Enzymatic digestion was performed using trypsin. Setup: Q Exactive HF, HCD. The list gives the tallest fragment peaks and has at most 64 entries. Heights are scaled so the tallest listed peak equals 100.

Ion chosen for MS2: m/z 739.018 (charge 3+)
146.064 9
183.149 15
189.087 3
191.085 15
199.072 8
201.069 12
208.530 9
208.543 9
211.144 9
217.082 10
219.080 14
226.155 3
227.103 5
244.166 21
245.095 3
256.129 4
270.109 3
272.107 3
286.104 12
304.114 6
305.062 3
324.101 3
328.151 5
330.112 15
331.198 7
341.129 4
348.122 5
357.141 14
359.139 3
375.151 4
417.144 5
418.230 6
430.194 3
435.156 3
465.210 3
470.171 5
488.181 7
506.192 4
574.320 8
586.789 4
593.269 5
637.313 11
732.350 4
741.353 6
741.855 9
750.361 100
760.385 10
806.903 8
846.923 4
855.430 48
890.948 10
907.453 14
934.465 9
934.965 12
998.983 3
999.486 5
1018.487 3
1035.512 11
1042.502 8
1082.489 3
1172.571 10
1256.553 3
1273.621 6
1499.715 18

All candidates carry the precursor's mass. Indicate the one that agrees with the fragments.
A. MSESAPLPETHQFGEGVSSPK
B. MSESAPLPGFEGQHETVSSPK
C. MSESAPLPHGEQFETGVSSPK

Best fit: A
Series b and y, matched ions: 23 for A, 15 for B and 16 for C.

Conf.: 99%
Peaks accounted for:
- 183.149: internal-PL-CO
- 189.087: internal-SE-CO
- 191.085: a2
- 199.072: internal-SE-H2O
- 201.069: b2-H2O
- 211.144: internal-PL
- 217.082: internal-SE
- 219.080: b2
- 226.155: y2-H2O
- 227.103: internal-PE
- 244.166: y2
- 256.129: internal-SAP
- 286.104: internal-SES-H2O
- 304.114: internal-SES
- 328.151: internal-PET
- 330.112: b3-H2O
- 331.198: y3
- 348.122: b3
- 375.151: internal-SESA
- 417.144: b4-H2O
- 418.230: y4
- 435.156: b4
- 465.210: internal-PETH
- 488.181: b5-H2O
- 506.192: b5
- 574.320: y6
- 586.789: y11^2+
- 593.269: internal-PETHQ
- 637.313: y12^2+
- 741.353: y14-H2O^2+
- 741.855: y14-NH3^2+
- 750.361: y14^2+
- 760.385: y8
- 806.903: y15^2+
- 846.923: y16-NH3^2+
- 855.430: y16^2+
- 890.948: y17^2+
- 907.453: y9
- 934.465: y18^2+
- 934.965: y18^2+ iso1
- 998.983: y19^2+
- 999.486: y19^2+ iso1
- 1018.487: y10-NH3
- 1035.512: y10
- 1042.502: y20^2+
- 1172.571: y11
- 1273.621: y12
- 1499.715: y14